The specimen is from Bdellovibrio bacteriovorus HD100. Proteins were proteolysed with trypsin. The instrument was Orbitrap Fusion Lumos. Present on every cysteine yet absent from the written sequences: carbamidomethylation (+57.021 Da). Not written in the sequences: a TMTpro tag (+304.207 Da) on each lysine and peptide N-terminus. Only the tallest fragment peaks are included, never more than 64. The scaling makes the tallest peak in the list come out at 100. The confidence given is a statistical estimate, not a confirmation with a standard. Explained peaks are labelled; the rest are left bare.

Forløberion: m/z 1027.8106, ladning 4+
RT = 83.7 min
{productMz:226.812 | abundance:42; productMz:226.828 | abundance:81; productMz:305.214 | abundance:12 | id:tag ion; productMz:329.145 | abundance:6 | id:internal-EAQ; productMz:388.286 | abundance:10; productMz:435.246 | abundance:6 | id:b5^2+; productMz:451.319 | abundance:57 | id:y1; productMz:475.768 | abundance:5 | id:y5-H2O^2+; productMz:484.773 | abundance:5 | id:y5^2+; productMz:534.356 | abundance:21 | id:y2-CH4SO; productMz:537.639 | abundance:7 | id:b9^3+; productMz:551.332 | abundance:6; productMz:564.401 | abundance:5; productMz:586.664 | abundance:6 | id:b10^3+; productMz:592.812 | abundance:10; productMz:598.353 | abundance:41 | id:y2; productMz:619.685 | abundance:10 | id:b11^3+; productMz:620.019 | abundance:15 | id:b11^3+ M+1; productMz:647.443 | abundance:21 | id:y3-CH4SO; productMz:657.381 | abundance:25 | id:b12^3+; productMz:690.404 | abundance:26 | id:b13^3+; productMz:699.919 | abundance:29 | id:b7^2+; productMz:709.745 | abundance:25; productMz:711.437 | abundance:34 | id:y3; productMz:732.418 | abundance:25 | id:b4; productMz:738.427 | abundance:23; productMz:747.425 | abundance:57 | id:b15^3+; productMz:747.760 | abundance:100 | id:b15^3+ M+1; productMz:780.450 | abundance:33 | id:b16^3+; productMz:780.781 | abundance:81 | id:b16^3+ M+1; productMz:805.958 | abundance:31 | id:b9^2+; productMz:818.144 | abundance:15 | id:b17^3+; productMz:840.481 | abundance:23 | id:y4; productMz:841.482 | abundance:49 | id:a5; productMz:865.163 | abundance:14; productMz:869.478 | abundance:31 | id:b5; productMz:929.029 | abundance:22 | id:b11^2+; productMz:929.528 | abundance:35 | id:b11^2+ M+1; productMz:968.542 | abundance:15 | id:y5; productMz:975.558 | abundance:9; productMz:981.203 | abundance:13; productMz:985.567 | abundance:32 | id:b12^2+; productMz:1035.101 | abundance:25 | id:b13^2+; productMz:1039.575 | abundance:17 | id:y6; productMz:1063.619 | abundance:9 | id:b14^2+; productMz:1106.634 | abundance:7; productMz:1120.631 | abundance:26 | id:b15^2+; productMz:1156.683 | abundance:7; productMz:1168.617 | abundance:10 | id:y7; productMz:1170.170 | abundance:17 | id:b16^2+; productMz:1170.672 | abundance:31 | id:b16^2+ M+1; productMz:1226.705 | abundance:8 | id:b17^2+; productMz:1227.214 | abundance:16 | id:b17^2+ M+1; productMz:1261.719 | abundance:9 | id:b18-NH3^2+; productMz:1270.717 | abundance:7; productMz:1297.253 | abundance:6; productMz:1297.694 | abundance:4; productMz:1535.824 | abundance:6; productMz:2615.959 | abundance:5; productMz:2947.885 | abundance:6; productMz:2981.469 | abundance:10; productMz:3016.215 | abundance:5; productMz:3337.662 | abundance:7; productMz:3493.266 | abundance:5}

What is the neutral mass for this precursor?
Using (m/z − 1.00728) × 4, the mass is 4107.213 Da.

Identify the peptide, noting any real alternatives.
* AENLHPKPDFVIVGNVISASNEEAQELM(ox)K: 0.99

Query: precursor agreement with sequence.
Expected m/z 1027.8106; deviation 0.0 ppm.

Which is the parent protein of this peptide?
Mpl protein (mpl, Q6MLQ5), residues 43 to 71.

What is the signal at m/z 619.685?
mz=619.685; ion=b11^3+; description=the first 11 residues (AENLHPKPDFV), charge 3+